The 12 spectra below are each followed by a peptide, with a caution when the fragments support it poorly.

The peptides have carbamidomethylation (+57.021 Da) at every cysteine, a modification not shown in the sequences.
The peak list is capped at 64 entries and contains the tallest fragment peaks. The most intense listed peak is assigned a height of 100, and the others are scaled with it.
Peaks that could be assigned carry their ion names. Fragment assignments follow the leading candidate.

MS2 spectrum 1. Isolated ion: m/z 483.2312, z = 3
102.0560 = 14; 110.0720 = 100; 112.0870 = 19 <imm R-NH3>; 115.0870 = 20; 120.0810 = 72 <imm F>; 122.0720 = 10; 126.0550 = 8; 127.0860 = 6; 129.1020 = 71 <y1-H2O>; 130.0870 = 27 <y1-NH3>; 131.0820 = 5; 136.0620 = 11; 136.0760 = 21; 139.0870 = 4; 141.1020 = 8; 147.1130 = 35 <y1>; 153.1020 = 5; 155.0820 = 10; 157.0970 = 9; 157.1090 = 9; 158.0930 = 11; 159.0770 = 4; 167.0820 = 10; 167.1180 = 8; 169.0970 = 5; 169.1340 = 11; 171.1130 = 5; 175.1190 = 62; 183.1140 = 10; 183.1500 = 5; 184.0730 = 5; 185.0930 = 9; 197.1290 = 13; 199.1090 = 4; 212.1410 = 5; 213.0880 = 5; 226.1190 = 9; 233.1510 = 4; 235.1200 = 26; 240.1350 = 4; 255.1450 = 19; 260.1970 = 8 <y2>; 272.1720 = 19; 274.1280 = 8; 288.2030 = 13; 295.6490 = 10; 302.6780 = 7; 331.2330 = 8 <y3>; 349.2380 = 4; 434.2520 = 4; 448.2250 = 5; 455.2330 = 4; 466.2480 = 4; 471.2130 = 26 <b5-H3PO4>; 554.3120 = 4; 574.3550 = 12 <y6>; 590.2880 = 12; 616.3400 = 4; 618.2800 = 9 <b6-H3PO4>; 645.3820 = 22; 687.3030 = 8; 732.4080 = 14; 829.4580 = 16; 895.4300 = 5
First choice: RMGS[Phospho]GFSASGVALK (prob. 90%); else RMGSGFS[Phospho]ASGVALK (prob. 5%)
Localization is not certain.
Modifications: phosphorylation on S4; Elemental formula: C58H99N18O21PS; Share of listed intensity explained: 31%; Bond coverage: 4 of 13

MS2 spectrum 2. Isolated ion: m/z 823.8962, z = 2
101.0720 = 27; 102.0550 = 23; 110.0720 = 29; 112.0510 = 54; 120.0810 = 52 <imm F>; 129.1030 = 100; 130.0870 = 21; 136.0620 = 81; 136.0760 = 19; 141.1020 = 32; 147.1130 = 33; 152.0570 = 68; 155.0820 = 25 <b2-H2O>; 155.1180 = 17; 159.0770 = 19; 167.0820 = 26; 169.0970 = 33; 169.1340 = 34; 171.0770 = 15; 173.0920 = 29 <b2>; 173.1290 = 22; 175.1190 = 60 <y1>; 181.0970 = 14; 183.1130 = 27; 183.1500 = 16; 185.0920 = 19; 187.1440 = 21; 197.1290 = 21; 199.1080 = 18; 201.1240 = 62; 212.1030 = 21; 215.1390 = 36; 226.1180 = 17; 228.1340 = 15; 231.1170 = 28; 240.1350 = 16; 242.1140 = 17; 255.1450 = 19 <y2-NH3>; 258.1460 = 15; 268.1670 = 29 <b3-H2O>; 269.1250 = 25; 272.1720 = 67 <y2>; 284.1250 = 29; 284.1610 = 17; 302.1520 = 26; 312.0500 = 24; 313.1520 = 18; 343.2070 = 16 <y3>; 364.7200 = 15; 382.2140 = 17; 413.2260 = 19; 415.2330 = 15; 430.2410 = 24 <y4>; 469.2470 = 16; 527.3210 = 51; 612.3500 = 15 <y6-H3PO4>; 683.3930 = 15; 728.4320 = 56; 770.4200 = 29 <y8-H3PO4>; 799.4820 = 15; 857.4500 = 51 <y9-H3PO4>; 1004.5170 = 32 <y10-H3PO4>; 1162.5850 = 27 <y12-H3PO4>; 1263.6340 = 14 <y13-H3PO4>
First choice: ATLTGTFSSAS[Phospho]ISAPR (prob. 90%)
Modifications: phosphorylation on S11; Elemental formula: C67H112N19O27P; Share of listed intensity explained: 26%; Bond coverage: 5 of 15

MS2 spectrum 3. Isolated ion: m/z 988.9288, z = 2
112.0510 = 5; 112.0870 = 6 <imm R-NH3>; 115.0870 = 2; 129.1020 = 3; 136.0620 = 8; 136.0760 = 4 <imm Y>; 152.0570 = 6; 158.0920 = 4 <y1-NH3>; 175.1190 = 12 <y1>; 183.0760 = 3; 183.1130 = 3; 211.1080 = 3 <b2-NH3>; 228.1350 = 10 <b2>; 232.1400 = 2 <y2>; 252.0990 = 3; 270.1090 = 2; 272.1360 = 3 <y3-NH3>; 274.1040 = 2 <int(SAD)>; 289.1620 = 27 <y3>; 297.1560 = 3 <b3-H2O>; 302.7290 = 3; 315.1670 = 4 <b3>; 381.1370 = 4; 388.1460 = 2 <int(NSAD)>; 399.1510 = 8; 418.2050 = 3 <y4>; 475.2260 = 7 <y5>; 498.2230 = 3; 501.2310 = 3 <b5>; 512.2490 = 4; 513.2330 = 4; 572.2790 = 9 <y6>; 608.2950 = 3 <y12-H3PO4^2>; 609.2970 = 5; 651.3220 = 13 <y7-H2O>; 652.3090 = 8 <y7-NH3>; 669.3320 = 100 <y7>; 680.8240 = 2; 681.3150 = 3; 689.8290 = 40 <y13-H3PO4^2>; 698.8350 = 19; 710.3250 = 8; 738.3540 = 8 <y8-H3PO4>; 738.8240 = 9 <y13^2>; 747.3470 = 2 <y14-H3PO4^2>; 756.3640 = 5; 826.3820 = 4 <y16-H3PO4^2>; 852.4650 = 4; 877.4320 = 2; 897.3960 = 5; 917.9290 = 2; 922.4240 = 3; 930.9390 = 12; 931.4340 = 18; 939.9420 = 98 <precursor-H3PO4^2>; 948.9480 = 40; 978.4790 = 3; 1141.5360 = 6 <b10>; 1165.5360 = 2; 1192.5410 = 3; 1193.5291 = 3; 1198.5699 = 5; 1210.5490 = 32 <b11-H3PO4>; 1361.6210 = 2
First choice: LNSADYGYTRS[Phospho]PPGEGGR (prob. 98%)
Modifications: phosphorylation on S11; Elemental formula: C80H122N25O32P; Share of listed intensity explained: 67%; Bond coverage: 11 of 17

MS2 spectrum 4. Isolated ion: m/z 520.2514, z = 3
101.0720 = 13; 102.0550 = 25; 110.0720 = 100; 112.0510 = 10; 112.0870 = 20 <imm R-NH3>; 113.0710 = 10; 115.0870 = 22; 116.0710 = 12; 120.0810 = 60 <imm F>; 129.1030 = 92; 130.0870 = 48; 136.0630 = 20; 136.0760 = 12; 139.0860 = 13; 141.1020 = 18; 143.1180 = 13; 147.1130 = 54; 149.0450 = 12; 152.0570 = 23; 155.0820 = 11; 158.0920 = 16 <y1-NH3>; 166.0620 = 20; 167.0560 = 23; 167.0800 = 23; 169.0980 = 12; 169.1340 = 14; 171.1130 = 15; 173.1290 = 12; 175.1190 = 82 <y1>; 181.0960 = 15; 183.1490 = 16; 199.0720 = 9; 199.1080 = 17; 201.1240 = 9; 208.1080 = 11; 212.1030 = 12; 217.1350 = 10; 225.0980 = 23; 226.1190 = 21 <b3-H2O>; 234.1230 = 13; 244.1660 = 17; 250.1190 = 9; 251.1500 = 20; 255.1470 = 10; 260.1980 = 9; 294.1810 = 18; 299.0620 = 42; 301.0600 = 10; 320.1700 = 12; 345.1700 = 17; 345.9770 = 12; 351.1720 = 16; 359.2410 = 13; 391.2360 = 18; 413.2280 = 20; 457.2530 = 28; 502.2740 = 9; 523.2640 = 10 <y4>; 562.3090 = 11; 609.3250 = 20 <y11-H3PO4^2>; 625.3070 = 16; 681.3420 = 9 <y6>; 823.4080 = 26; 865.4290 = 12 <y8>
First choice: SGVLRT[Phospho]PSSASNFR (prob. 50%); else SGVLRTPS[Phospho]SASNFR (prob. 25%); else SGVLRTPSS[Phospho]ASNFR (prob. 10%); else S[Phospho]GVLRTPSSASNFR (prob. 5%)
Localization is not certain.

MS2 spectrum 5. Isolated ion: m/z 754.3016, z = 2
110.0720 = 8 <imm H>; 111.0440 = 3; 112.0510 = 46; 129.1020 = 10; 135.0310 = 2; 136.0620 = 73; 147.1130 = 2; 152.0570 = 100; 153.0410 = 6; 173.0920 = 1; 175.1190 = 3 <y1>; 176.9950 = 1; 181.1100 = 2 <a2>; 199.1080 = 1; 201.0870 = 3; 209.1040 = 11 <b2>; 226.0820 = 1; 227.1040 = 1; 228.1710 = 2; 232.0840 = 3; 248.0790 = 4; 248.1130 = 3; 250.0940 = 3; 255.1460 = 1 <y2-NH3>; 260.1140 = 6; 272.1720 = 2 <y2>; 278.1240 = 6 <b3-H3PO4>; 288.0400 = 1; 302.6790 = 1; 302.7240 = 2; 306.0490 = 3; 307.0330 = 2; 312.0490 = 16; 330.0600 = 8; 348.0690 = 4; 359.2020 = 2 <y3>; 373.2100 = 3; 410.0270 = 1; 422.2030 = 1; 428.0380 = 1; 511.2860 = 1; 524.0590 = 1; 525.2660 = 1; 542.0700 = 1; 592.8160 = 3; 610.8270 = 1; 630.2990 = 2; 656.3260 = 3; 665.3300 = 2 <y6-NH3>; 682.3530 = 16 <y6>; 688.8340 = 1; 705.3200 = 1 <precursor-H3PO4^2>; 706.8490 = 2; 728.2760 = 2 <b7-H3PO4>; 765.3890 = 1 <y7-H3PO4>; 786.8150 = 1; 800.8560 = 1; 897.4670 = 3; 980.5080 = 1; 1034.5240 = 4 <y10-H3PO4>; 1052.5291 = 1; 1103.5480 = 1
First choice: HAS[Phospho]PTAT[Phospho]PPESPR (prob. 90%); else HAS[Phospho]PT[Phospho]ATPPESPR (prob. 5%)
Localization is not certain.
Modifications: phosphorylation on S3 and phosphorylation on T7; Elemental formula: C57H92N18O26P2; Share of listed intensity explained: 16%; Bond coverage: 5 of 12

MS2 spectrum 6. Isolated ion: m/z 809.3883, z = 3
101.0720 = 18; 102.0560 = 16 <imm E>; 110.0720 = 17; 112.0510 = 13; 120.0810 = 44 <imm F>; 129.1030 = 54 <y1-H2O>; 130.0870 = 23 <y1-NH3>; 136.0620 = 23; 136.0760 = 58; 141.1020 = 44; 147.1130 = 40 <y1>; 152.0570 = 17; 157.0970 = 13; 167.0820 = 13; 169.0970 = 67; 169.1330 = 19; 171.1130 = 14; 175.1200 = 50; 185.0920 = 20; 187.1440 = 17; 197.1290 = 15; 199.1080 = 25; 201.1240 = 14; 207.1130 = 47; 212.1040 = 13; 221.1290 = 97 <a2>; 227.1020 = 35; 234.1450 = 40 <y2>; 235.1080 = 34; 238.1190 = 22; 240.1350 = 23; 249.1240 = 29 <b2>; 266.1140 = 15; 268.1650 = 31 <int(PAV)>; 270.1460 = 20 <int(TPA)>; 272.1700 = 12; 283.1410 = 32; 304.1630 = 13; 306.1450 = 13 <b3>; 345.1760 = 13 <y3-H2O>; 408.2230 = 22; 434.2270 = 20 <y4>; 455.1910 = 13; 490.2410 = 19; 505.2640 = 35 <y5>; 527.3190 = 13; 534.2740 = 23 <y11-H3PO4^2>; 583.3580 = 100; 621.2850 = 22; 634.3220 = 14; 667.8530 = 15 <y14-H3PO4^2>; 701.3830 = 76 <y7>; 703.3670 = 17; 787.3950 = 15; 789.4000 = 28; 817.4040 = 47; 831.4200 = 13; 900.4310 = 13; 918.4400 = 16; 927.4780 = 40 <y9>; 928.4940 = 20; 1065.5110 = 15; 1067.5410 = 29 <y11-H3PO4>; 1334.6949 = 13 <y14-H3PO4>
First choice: TFGGASSLATTPAVGT[Phospho]PEPVAAESK (prob. 90%)
Modifications: phosphorylation on T16; Elemental formula: C102H165N26O40P; Share of listed intensity explained: 38%; Bond coverage: 8 of 24

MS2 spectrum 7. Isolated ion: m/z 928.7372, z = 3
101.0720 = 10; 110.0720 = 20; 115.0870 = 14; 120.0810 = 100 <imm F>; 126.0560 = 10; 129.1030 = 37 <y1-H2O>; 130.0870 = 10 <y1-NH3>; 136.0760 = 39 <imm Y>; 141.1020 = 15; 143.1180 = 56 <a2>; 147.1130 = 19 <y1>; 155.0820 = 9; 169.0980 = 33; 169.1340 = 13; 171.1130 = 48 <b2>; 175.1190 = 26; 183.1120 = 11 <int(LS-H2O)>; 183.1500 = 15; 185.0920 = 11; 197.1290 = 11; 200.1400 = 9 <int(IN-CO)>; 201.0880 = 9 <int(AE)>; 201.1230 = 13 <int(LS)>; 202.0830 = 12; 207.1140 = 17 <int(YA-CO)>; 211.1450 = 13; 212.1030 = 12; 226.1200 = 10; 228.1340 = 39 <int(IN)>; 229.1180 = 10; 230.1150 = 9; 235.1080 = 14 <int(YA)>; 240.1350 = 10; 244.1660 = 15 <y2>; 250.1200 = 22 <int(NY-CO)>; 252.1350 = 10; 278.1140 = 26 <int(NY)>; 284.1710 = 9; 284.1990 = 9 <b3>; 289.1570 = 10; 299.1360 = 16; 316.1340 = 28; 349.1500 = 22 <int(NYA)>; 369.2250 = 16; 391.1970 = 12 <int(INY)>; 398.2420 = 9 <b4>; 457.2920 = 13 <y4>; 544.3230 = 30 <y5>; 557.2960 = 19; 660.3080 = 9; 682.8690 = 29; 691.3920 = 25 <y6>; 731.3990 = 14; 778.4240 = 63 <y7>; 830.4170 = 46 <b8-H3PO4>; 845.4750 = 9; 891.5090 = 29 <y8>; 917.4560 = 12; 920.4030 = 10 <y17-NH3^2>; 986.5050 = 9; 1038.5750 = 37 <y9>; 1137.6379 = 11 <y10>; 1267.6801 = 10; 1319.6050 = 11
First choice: AVINYAES[Phospho]SDDDGDDVFLSFSGRPK (prob. 45%); else AVINYAESS[Phospho]DDDGDDVFLSFSGRPK (prob. 35%); else AVINY[Phospho]AESSDDDGDDVFLSFSGRPK (prob. 15%)
Localization is not certain.

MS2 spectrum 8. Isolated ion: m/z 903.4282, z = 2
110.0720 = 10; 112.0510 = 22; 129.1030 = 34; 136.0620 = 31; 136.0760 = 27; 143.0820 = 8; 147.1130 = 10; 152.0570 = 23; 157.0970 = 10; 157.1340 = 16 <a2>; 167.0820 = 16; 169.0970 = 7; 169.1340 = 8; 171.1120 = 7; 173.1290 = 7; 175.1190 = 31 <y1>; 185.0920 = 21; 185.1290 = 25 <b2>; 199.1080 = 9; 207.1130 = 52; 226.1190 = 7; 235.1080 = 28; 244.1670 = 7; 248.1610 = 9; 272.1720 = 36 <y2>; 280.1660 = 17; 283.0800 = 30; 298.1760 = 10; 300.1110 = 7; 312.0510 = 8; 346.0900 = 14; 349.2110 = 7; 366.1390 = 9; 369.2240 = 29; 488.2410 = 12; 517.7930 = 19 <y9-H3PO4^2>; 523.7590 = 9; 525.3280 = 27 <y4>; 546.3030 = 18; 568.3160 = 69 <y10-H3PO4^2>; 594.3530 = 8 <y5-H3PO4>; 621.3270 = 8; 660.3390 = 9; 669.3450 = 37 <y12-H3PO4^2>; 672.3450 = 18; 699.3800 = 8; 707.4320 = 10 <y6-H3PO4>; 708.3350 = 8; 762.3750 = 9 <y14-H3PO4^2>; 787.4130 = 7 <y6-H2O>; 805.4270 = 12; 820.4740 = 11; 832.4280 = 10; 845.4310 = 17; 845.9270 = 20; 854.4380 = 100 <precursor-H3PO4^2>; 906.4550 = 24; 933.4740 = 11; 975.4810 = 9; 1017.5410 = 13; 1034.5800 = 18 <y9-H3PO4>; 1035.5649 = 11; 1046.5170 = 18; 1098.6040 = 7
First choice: LAADSDTPTELS[Phospho]PRPR (prob. 98%)
Modifications: phosphorylation on S12; Elemental formula: C72H121N22O30P; Share of listed intensity explained: 36%; Bond coverage: 4 of 15

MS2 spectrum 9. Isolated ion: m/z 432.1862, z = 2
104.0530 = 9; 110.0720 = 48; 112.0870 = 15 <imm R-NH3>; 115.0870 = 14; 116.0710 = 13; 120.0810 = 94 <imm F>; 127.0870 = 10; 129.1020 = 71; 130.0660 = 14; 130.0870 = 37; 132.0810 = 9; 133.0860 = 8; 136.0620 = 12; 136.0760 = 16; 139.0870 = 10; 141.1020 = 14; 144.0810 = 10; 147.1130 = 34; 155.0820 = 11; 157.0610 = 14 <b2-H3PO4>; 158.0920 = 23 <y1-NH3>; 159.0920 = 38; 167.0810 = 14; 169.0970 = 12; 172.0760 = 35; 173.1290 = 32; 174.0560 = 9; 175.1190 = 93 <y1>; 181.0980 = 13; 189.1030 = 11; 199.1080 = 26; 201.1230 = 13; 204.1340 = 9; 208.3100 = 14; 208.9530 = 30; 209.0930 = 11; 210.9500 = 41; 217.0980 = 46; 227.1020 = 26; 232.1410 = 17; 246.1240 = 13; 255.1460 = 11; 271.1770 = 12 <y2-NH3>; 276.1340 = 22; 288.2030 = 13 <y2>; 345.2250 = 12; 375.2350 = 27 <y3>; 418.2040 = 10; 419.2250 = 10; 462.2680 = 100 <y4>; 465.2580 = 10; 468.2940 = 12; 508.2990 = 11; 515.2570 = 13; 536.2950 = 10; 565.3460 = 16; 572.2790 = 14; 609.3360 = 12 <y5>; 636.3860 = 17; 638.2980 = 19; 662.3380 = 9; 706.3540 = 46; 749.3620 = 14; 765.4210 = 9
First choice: SS[Phospho]FSSIR (prob. 60%); else S[Phospho]SFSSIR (prob. 40%)
Localization is not certain.

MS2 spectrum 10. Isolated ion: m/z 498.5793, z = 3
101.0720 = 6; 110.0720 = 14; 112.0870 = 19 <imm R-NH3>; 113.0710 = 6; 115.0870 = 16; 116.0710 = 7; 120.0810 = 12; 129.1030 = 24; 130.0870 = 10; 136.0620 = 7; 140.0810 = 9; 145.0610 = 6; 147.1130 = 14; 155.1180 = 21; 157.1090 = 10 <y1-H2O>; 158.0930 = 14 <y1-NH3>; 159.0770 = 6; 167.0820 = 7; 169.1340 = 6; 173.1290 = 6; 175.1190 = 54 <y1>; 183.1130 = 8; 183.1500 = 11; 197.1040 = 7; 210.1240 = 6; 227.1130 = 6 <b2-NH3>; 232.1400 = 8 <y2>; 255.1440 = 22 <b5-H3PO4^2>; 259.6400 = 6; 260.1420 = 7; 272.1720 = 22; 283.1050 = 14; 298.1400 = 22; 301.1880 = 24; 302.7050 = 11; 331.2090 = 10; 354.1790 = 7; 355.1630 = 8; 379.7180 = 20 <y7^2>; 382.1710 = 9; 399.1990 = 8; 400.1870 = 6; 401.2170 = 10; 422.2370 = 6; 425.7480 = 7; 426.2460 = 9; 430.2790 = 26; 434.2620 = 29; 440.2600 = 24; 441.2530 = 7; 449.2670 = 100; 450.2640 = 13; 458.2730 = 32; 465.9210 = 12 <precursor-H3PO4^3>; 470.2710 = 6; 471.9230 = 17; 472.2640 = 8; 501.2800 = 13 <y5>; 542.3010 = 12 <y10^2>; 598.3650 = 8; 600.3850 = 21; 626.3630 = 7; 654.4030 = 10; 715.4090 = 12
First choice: SRS[Phospho]PVETRPTAGR (prob. 90%); else S[Phospho]RSPVETRPTAGR (prob. 10%)
Localization is not certain.
Modifications: phosphorylation on S3; Elemental formula: C57H101N22O23P; Share of listed intensity explained: 21%; Bond coverage: 5 of 12

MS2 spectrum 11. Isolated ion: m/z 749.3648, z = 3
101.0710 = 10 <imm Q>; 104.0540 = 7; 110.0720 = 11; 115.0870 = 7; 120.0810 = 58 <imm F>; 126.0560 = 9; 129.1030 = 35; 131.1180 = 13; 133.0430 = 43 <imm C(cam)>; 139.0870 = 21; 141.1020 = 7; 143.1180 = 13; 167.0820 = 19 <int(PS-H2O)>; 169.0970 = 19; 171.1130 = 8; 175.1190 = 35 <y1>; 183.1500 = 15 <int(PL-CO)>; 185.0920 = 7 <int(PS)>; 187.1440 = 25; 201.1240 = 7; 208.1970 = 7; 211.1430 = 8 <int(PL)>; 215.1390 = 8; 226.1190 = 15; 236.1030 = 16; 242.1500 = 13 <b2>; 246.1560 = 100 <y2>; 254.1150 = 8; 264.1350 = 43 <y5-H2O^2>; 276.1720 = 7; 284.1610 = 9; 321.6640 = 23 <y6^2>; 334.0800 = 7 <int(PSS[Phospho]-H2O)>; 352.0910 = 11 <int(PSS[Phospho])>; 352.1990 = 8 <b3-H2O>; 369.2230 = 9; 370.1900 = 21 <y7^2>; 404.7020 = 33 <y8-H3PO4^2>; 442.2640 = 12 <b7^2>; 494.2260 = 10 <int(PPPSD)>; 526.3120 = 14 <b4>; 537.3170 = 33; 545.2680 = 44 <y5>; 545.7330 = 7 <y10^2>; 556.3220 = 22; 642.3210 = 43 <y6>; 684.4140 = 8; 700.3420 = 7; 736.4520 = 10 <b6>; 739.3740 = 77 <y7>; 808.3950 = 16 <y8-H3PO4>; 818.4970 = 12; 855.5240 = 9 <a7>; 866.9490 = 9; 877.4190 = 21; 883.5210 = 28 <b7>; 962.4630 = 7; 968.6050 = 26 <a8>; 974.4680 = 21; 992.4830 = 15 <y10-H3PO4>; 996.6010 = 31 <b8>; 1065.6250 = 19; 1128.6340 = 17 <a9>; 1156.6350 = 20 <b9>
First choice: IQQRPLFLCPSS[Phospho]PPPSDAR (prob. 98%)
Modifications: phosphorylation on S12; Elemental formula: C95H153N28O31PS; Share of listed intensity explained: 66%; Bond coverage: 11 of 18

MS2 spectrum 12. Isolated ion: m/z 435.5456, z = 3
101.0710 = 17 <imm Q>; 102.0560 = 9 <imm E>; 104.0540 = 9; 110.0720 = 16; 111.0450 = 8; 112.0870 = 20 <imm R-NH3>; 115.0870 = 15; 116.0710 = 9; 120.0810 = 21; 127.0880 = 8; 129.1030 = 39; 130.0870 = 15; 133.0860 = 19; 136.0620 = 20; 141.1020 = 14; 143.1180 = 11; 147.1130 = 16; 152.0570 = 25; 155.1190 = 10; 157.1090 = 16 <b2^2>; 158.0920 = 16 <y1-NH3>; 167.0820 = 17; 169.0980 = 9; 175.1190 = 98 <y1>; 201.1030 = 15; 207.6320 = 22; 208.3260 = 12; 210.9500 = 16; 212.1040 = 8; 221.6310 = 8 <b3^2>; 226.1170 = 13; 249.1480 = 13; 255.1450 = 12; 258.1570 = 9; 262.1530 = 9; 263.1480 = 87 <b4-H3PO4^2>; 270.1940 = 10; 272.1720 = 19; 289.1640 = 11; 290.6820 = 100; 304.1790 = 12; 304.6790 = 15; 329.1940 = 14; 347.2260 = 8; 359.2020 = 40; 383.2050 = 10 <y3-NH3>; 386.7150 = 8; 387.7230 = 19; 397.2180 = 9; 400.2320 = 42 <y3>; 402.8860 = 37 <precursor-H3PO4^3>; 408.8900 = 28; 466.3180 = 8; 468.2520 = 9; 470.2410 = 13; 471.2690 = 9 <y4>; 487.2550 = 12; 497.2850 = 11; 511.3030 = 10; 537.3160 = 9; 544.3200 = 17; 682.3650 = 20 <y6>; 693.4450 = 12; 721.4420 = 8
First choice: RRET[Phospho]PNAPQR (prob. 99%)
Modifications: phosphorylation on T4; Elemental formula: C49H86N21O19P; Share of listed intensity explained: 32%; Bond coverage: 6 of 9

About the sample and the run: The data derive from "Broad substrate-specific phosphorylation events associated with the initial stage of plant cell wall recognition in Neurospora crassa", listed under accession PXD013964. The biological material was derived from Neurospora crassa. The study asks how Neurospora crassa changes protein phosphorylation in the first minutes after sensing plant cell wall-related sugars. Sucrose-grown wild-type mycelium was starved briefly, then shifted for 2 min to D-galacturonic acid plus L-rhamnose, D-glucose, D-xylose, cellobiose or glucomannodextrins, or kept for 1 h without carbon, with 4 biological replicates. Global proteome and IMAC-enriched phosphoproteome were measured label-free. The peptides come from proteins digested with trypsin. Spectra from Q Exactive.